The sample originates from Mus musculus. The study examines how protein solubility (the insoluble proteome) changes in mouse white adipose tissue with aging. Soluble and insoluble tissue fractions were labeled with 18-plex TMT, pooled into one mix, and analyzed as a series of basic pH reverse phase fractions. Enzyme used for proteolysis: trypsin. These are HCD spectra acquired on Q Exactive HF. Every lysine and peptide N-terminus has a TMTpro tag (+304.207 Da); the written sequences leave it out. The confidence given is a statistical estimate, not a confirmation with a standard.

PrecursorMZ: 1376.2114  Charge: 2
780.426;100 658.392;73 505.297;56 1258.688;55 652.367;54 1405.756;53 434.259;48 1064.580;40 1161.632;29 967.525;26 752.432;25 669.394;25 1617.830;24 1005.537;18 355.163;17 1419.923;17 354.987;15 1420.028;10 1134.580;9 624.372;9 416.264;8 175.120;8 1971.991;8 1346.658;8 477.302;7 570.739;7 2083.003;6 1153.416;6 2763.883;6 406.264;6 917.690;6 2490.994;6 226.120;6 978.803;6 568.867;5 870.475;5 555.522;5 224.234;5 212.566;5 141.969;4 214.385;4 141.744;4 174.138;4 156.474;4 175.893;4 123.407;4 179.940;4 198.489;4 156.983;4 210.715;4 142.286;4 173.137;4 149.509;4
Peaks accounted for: 175.120 [y1], 416.264 [y3], 658.392 [y5], 870.475 [y7], 967.525 [y8], 1064.580 [y9], 1161.632 [y10], 1258.688 [y11], 1405.756 [y12], 1617.830 [y14], 1971.991 [y17], 434.259 [b1], 505.297 [b2], 652.367 [b3], 780.426 [b4], 1005.537 [b6], 1134.580 [b7], 1346.658 [b9], 406.264 [a1], 477.302 [a2], 624.372 [a3], 752.432 [a4], 226.120 [QP internal], 355.163 [PQE internal]
Top candidate: EAFQPQEPDFPPPPPDLEQLR - 99%
Modifications: only the fixed ones
Formula: C120[13C]7H188N28[15N]2O38
Intensity explained: 79%
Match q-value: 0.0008
Protein match: Vinculin (Vcl, Q64727)
Location: 833-853
Protein's organism: Mus musculus